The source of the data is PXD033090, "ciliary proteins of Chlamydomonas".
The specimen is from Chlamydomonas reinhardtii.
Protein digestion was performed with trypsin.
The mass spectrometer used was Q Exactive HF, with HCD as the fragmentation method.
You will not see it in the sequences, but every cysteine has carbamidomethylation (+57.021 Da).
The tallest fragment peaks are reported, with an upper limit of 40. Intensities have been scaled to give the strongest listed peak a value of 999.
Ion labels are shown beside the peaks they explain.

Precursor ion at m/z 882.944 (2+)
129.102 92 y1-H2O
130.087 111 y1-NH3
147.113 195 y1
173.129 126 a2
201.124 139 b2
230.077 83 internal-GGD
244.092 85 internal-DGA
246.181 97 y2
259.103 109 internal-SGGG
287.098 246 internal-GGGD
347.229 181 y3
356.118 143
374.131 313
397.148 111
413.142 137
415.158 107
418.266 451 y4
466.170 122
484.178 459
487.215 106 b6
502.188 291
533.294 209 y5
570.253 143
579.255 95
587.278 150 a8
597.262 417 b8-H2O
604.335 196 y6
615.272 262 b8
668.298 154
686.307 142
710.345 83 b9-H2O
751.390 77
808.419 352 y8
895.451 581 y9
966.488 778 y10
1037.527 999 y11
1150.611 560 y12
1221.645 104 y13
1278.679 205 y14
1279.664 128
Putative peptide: ISGGGDGALAASGFADATVK (confidence 0.99)
Chemical formula: C75H121N21O28; Calculated mass: 1763.8690 Da; Share of listed intensity explained: 74%; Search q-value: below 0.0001; Organism: Chlamydomonas reinhardtii